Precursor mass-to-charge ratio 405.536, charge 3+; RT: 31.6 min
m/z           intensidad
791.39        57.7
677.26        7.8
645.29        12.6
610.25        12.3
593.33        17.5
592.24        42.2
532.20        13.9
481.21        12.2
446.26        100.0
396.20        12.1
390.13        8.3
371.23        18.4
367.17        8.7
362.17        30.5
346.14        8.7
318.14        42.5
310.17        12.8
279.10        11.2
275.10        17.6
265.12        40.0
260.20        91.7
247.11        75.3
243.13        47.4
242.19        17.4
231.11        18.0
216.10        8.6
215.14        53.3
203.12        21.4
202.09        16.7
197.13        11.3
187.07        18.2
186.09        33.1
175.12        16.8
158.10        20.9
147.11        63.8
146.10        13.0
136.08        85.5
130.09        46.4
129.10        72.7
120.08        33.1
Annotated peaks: 120.08: Imm-F; 129.10: y1-H2O; 130.09: y1-NH3; 136.08: Imm-Y; 147.11: y1; 187.07: int(GE); 215.14: a2; 242.19: y2-H2O; 243.13: b2; 260.20: y2; 279.10: int(YD); 371.23: y3-H2O; 396.20: y7-H2O++; 446.26: y4; 593.33: y5; 791.39: y7-H2O
Proposed sequence: IEYDTFGELK [very strong]
Modified residues: none | Molecular formula: C56H83N11O19 | Calculated mass: 1213.5867 Da | Bond coverage: 5 of 9 | Measured neutral mass: 1213.586 Da

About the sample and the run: The sample derives from Homo sapiens. Cleaved with trypsin. Fragmentation method: HCD.